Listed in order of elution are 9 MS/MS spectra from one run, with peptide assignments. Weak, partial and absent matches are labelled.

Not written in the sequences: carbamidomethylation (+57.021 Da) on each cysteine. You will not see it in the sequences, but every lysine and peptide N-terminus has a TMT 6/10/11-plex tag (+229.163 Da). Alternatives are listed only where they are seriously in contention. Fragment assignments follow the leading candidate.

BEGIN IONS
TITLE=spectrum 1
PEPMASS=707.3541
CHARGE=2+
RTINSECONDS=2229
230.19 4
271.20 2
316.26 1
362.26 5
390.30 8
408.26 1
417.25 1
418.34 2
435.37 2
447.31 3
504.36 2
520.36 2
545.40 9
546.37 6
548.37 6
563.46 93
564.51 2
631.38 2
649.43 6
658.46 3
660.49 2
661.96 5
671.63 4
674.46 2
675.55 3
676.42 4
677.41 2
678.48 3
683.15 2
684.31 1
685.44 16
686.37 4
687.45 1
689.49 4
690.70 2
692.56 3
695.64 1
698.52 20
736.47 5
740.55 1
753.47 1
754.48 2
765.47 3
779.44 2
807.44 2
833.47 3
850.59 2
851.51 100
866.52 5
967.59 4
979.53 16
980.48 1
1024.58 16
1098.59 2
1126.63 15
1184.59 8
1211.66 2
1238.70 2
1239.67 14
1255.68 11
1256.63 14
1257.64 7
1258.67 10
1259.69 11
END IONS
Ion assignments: y3 = 435.37, y4 = 563.46, y5 = 678.48, y6 = 765.47, y7 = 866.52, y8 = 967.59, y9 = 1024.58, b1 = 390.30, b2 = 447.31, b3 = 548.37, b4 = 649.43, b5 = 736.47, b6 = 851.51, b7 = 979.53, b8 = 1126.63, b9 = 1239.67, y3-NH3 = 418.34, y4-H2O = 545.40, b6-H2O = 833.47, a1 = 362.26, a3 = 520.36, prec-H2O++ = 698.52, y4 isotope = 564.51, b7 isotope = 980.48
Best match: CGTTSDQFLR
Estimated probability: 99%
Formula: C56[13C]4H97N16[15N]O20S
Calculated mass: 1412.6921 Da
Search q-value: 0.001
Source protein: 26S proteasome non-ATPase regulatory subunit 1 (PSMD1, Q99460)
Position in protein: 378-387
Measured neutral mass: 1412.694 Da
Stretches of unproven order: none

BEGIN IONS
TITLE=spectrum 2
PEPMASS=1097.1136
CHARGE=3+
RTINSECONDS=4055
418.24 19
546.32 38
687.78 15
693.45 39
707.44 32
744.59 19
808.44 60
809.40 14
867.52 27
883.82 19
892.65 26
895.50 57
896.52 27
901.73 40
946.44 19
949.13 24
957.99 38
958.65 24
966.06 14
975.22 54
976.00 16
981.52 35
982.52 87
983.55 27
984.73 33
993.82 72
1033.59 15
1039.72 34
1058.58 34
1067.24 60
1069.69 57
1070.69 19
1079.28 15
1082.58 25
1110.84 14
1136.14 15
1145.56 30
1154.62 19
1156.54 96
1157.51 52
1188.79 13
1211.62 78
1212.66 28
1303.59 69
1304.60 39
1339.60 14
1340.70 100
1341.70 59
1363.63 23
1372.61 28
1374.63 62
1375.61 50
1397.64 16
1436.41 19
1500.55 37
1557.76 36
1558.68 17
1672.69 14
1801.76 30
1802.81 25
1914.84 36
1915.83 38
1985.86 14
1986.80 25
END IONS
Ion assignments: y3 = 418.24, y4 = 546.32, y5 = 693.45, y6 = 808.44, y7 = 895.50, y8 = 982.52, y9 = 1069.69, y10 = 1156.54, y11 = 1303.59, y12 = 1374.63, y12++ = 687.78, y13++ = 744.59, y16++ = 946.44, y17++ = 975.22, y18++ = 1039.72, b4 = 707.44, b5 = 867.52, b6 = 981.52, b7 = 1082.58, b9 = 1340.70, b10 = 1397.64, b12 = 1672.69, b13 = 1801.76, b13++ = 901.73, b14 = 1914.84, b14++ = 957.99, b15 = 1985.86, b15++ = 993.82, b16++ = 1067.24, b17++ = 1110.84, b23++ = 1436.41, b24++ = 1500.55, y17-H2O++ = 966.06, b13-H2O++ = 892.65, b14-H2O++ = 949.13, b15-H2O++ = 984.73, b19-H2O++ = 1188.79, b8 or y21++ = 1211.62, b25++ or b11 = 1557.76, y6 isotope = 809.40, y7 isotope = 896.52, y8 isotope = 983.55, y9 isotope = 1070.69, y10 isotope = 1157.51, y11 isotope = 1304.60, b9 isotope = 1341.70, y12 isotope = 1375.61, b13 isotope = 1802.81, b14 isotope = 1915.83
Best match: FDSQCNTEEGCDELAM(ox)SSSSDFQQDR as its M+1 isotope
Estimated probability: 99%
Formula: C127[13C]4H199N36[15N]O56S3
Calculated mass: 3287.3128 Da
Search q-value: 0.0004
Source protein: Zinc finger ZZ-type and EF-hand domain-containing protein 1 (ZZEF1, O43149)
Position in protein: 2730-2755
Measured neutral mass: 3288.319 Da (M+1 peak)
Stretches of unproven order: F1-Q4, C11-D12, D25-R26

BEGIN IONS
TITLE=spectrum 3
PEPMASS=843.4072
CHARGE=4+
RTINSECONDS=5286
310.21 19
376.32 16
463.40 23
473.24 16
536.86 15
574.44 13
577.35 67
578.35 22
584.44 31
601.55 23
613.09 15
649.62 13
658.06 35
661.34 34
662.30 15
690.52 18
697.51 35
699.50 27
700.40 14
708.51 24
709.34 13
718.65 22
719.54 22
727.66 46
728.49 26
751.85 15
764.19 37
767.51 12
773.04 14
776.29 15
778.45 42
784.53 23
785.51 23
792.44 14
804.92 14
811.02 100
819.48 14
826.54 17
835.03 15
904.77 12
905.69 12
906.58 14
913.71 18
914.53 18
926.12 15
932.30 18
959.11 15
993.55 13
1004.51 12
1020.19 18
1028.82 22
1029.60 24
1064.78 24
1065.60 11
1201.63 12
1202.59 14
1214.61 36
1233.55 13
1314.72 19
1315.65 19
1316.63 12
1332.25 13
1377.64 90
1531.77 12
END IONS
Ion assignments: y1 = 376.32, y2 = 463.40, y3 = 577.35, y4 = 690.52, y5 = 819.48, y6 = 906.58, y9++ = 613.09, y12++ = 727.66, y15++ = 913.71, y17++ = 1028.82, b4 = 574.44, b5 = 661.34, b10 = 1201.63, b11 = 1314.72, b11++ = 658.06, b16++ = 959.11, b19-H2O++ = 1064.78, y3 isotope = 578.35, b5 isotope = 662.30, b11 isotope = 1315.65
Best match: GESASPANEEITEEQN(deam)GTANGFSEINSK as its M+1 isotope
Estimated probability: 50%
Alternatives: GESASPANEEITEEQNGTAN(deam)GFSEINSK as its M+1 isotope, probability 30%; something unlisted, probability 20%
Measured neutral mass: 3369.600 Da (M+1 peak)

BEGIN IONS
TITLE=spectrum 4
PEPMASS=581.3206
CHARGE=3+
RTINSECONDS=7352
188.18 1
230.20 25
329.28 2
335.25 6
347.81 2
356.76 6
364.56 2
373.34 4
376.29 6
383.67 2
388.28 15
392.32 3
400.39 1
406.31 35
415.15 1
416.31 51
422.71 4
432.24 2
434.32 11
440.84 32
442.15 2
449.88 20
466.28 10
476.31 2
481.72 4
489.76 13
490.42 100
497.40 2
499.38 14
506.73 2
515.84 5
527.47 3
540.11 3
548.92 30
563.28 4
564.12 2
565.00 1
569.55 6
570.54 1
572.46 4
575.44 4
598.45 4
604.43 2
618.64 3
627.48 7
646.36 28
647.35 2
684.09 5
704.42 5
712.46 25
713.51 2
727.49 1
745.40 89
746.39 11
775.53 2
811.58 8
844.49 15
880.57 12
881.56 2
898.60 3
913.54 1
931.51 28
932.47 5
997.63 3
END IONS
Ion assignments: y2 = 335.25, y5 = 646.36, y6 = 745.40, y6++ = 373.34, y7 = 844.49, y7++ = 422.71, y8 = 931.51, y8++ = 466.28, y9++ = 515.84, b1 = 329.28, b3 = 527.47, b4 = 598.45, b5 = 712.46, b6 = 811.58, b6++ = 406.31, b7 = 898.60, b7++ = 449.88, b8 = 997.63, b9++ = 548.92, b12++ = 704.42, b7-H2O = 880.57, b7-H2O++ = 440.84, b8-H2O++ = 490.42, b13-H2O++ = 775.53, a3 or b8++ = 499.38, y5 isotope = 647.35, b5 isotope = 713.51, y6 isotope = 746.39, y8 isotope = 932.47
Best match: VPTANVSVVDLT(-h2o)CR
Estimated probability: 45%
Alternatives: VPTANVSVVD(-h2o)LTCR, probability 40%
Source protein: Glyceraldehyde-3-phosphate dehydrogenase (GAPDH, P04406)
Position in protein: 235-248
Measured neutral mass: 1740.940 Da

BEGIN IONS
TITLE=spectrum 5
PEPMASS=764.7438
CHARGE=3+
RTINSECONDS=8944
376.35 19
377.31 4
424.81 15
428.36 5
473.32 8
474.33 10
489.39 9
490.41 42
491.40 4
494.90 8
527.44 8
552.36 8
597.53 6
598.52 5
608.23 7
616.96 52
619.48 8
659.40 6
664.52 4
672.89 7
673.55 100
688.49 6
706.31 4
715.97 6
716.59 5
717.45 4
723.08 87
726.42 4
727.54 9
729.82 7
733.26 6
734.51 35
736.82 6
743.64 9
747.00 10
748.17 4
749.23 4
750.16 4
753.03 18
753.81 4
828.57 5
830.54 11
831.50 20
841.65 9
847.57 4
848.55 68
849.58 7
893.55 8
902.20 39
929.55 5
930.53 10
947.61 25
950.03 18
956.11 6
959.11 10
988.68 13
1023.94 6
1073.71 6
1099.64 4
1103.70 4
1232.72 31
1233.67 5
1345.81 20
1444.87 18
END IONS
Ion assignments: y1 = 376.35, y2 = 490.41, y3 = 619.48, y4 = 734.51, y5 = 848.55, y5++ = 424.81, y6 = 947.61, y6++ = 474.33, y10++ = 726.42, b2 = 428.36, b3 = 527.44, b4 = 598.52, b5 = 727.54, b6 = 841.65, b7 = 988.68, b7++ = 494.90, b8 = 1103.70, b8++ = 552.36, b9 = 1232.72, b9++ = 616.96, b10 = 1345.81, b10++ = 673.55, b11 = 1444.87, b11++ = 723.08, b14++ = 902.20, b15++ = 959.11, y2-NH3 = 473.32, y5-H2O = 830.54, y5-NH3 = 831.50, y6-H2O = 929.55, y6-NH3 = 930.53, b10-H2O++ = 664.52, b13-H2O++ = 828.57, b15-H2O++ = 950.03, y1 isotope = 377.31, y2 isotope = 491.40, y5 isotope = 849.58, b9 isotope = 1233.67
Best match: VVVAENFDEIVNN(deam)ENK
Estimated probability: 80%
Alternatives: VVVAENFDEIVN(deam)NENK, probability 15%
Source protein: Protein disulfide-isomerase A3 (PDIA3, P30101)
Position in protein: 380-395
Measured neutral mass: 2291.210 Da

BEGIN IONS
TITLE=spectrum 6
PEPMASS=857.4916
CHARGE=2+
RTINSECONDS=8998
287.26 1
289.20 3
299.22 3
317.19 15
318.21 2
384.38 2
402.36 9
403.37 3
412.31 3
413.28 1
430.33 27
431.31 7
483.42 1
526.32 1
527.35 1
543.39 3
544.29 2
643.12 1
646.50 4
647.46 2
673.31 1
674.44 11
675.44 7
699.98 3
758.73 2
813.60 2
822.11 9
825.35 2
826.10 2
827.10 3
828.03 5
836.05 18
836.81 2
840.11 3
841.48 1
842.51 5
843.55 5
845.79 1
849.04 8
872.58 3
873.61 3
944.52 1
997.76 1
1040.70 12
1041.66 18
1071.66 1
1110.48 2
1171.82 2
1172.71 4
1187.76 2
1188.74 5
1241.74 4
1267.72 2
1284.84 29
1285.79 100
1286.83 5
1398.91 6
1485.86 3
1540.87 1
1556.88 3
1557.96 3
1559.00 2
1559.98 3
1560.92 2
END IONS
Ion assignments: y5 = 543.39, y8 = 842.51, y10 = 1040.70, y12 = 1284.84, b1 = 317.19, b2 = 430.33, b3 = 527.35, b4 = 674.44, b6 = 872.58, b9 = 1171.82, b2-H2O = 412.31, a1 = 289.20, a2 = 402.36, a4 = 646.50, b2-H2O isotope = 413.28, b2 isotope = 431.31
Best match: SIPFPTPTTPLTGR
Estimated probability: 85%
Alternatives: something unlisted, probability 15%
Formula: C76[13C]4H129N18[15N]O22
Calculated mass: 1712.9664 Da
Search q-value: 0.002
Source protein: Ubiquitin-associated protein 2-like (UBAP2L, Q14157)
Position in protein: 836-849
Measured neutral mass: 1712.969 Da
Stretches of unproven order: P5-T6, P7-T9, P10-R14

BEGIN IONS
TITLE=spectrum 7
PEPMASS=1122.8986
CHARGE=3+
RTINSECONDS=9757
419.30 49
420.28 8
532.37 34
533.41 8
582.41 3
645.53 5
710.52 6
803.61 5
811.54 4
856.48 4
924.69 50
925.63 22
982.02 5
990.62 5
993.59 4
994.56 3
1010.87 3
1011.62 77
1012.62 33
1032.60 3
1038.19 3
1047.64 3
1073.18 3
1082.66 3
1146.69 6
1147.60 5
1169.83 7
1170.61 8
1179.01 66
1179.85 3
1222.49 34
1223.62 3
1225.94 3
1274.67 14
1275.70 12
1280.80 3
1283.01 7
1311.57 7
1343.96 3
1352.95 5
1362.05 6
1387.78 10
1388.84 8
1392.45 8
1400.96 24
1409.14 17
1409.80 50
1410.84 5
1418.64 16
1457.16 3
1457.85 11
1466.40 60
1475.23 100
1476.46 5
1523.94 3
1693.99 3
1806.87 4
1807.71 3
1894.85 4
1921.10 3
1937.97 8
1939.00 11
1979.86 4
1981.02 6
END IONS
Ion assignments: y3 = 419.30, y4 = 532.37, y5 = 645.53, y7 = 803.61, y10 = 1146.69, y11 = 1274.67, y12 = 1387.78, y21++ = 1179.01, y22++ = 1222.49, b4 = 582.41, b5 = 710.52, b6 = 811.54, b7 = 924.69, b8 = 1011.62, b11 = 1280.80, b12 = 1409.80, b17 = 1979.86, b17++ = 990.62, b25++ = 1418.64, y15-H2O++ = 856.48, b8-H2O = 993.59, b18-H2O++ = 1038.19, b25-H2O++ = 1409.14, y3 isotope = 420.28, y4 isotope = 533.41, b7 isotope = 925.63, b8 isotope = 1012.62, y10 isotope = 1147.60, y11 isotope = 1275.70, y12 isotope = 1388.84, b12 isotope = 1410.84
Best match: PGPTQTLSPN(deam)GENNNDIIQDNNGTIIPFR
Estimated probability: 90%
Formula: C141[13C]4H229N40[15N]O51
Calculated mass: 3365.6691 Da
Source protein: Microtubule-associated protein RP/EB family member 2 (MAPRE2, Q15555)
Position in protein: 2-30
Measured neutral mass: 3365.674 Da
Stretches of unproven order: P1-T4, P9-G11, N13-I17, D20-N22, G23-T24, P27-R29

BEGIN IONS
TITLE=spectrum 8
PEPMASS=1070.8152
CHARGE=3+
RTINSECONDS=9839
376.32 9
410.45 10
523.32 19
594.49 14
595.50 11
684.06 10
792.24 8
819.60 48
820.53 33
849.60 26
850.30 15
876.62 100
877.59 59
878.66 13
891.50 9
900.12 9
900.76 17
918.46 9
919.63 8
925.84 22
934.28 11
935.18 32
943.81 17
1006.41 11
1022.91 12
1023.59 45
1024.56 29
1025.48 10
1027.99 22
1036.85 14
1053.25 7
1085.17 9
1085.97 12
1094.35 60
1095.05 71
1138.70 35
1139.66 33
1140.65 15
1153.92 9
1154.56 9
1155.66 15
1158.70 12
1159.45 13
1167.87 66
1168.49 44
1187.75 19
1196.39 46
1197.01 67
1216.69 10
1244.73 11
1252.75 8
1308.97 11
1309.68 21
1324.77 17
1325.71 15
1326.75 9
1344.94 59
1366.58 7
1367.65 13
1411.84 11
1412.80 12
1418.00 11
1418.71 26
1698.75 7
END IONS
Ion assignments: y1 = 376.32, y2 = 523.32, y3 = 594.49, y5 = 819.60, y5++ = 410.45, y6 = 876.62, y7 = 1023.59, y8 = 1138.70, y9 = 1324.77, y10 = 1411.84, b5 = 918.46, b9 = 1366.58, b9++ = 684.06, b11++ = 792.24, b12++ = 849.60, b13++ = 900.12, b14++ = 943.81, b16++ = 1094.35, b17++ = 1167.87, b18++ = 1196.39, b19++ = 1244.73, b20++ = 1308.97, b22++ = 1418.00, y21-H2O++ = 1367.65, b16-H2O++ = 1085.17, b17-H2O++ = 1158.70, y5 isotope = 820.53, y6 isotope = 877.59, y7 isotope = 1024.56, y9 isotope = 1325.71, y10 isotope = 1412.80
Best match: LDHCYSMDDSEDTSWDFGPQAFK as its M+1 isotope
Estimated probability: 99%
Formula: C135[13C]8H203N31[15N]2O47S2
Calculated mass: 3208.4160 Da
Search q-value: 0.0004
Source protein: Bifunctional 3'-5' exonuclease/ATP-dependent helicase WRN (WRN, Q14191)
Position in protein: 943-965
Measured neutral mass: 3209.424 Da (M+1 peak)
Stretches of unproven order: L1-Y5, S6-D9, S10-E11

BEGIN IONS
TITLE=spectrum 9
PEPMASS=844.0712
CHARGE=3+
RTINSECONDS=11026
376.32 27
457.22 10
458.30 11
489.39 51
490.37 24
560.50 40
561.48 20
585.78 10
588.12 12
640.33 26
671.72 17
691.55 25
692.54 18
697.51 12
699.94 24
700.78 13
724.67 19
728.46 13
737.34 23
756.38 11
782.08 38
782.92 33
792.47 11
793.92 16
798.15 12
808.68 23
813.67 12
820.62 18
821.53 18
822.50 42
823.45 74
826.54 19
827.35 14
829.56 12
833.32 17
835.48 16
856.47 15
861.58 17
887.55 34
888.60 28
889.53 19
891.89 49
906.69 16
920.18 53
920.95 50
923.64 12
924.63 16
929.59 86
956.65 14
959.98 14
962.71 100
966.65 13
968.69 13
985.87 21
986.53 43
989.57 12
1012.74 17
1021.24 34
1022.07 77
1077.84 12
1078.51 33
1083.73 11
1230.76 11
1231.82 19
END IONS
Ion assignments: y1 = 376.32, y2 = 489.39, y3 = 560.50, y4 = 691.55, y5 = 820.62, y15++ = 1021.24, b4 = 756.38, a4 = 728.46, y3 isotope = 561.48
Best match: EEMHMPTTMEDFEMALK as its M+2 isotope
Estimated probability: 70%
Alternatives: something unlisted, probability 30%
Measured neutral mass: 2529.192 Da (M+2 peak)

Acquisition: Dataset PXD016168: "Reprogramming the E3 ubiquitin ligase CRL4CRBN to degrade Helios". The sample originates from Homo sapiens. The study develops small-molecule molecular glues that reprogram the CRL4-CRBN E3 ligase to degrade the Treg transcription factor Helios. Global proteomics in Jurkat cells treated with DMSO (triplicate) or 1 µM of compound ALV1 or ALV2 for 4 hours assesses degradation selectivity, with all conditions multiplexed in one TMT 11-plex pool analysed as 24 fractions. Recorded for this sample: run type: fraction series; strain: Jurkat; material: cells; health: T-cell acute lymphoblastic leukemia cell line; time: 4 hours; tmt channels: vehicle (DMSO) x3, ALV1 1 µM, ALV2 1 µM; fraction: 11. Protease: trypsin. Spectra were recorded on Orbitrap Fusion Lumos using CID fragmentation. Expect fragment mass errors of up to 0.5 m/z.